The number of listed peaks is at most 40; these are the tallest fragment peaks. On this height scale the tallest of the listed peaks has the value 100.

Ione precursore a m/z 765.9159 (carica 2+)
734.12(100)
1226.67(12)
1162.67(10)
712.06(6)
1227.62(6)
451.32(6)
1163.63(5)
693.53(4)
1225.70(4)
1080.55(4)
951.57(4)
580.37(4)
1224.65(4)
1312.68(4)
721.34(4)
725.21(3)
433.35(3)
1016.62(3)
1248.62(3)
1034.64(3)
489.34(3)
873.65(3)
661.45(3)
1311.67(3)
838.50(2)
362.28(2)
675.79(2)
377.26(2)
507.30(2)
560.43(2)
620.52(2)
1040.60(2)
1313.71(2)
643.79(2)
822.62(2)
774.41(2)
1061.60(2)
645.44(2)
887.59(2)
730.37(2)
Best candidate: (itraq8)-SDMAEIEK(itraq8)
Chance of being right: 0.50
Alternatives: (itraq8)-GAM(ox)EELEK(itraq8) (confidence 0.30)
Another sequence also explains some of the peaks.
Measured neutral mass: 1529.817 Da
Annotation for the leading candidate: 433.35: y1-H2O+ | 451.32: y1+ | 489.34: b2-H2O+ | 507.30: b2+ | 580.37: y2+ | 693.53: y3+ | 838.50: b5+ | 951.57: b6+ | 1080.55: b7+

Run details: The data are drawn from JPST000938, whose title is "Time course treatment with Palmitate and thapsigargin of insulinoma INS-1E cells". Derived from Rattus rattus. Enzymatic digestion was performed using trypsin. Which instrument and fragmentation? LTQ Orbitrap Velos and CID. Fragments were measured at unit resolution, so match them within 0.5 m/z.